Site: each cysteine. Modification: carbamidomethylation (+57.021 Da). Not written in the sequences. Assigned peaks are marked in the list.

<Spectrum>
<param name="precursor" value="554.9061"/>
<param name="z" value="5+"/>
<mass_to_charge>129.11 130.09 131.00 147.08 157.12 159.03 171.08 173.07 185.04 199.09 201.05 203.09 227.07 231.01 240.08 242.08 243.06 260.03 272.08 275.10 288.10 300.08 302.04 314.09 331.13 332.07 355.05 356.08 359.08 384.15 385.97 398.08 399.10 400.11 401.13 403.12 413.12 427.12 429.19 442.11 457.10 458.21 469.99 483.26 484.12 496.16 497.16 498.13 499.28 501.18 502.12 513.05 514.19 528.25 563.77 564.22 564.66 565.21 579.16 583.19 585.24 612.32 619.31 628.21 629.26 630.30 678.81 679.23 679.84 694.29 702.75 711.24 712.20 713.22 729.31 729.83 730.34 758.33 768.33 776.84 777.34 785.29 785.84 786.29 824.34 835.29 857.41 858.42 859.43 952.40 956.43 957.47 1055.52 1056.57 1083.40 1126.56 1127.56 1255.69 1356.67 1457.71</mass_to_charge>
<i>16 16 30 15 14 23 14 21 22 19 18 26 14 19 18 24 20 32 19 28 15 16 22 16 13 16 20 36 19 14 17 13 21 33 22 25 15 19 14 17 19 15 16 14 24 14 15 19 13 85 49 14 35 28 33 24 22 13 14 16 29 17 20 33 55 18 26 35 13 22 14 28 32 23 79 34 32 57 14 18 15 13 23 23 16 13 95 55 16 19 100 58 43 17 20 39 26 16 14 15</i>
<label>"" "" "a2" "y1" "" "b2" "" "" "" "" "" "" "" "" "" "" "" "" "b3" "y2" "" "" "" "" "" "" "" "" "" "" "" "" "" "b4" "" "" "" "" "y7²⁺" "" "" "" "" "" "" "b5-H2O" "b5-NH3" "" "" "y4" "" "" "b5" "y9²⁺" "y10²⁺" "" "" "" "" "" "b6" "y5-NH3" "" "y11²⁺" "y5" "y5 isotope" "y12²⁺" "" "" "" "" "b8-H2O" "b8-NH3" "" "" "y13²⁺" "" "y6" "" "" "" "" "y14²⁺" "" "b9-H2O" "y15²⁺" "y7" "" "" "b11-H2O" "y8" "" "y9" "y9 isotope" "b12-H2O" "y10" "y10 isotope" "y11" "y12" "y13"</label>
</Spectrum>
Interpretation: SALQNAGSIAGMVLTTEAVVVEKPEKK (high)
Modified residues: none
Monoisotopic mass: 2769.4946 Da
Mass error: -0.2 ppm
Explained intensity: 46%
Neutral mass: 2769.494 Da

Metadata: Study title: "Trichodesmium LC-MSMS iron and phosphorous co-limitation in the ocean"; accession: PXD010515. This one is from Trichodesmium erythraeum IMS101. Trichodesmium erythraeum IMS101 was grown under replete, iron-limited, phosphorus-limited and Fe/P co-limited conditions. Cell lines had been selected under 380 or 750 ppm CO2 for about 7 years. The study compares label-free proteomes across nutrient and CO2 treatments with three biological replicates each. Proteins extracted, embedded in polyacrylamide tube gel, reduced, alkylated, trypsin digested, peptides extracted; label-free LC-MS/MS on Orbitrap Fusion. The sample: strain: IMS101. Enzymatic digestion was performed using trypsin. The mass spectrometer was Orbitrap Fusion. Fragment m/z values are accurate only to about 0.5.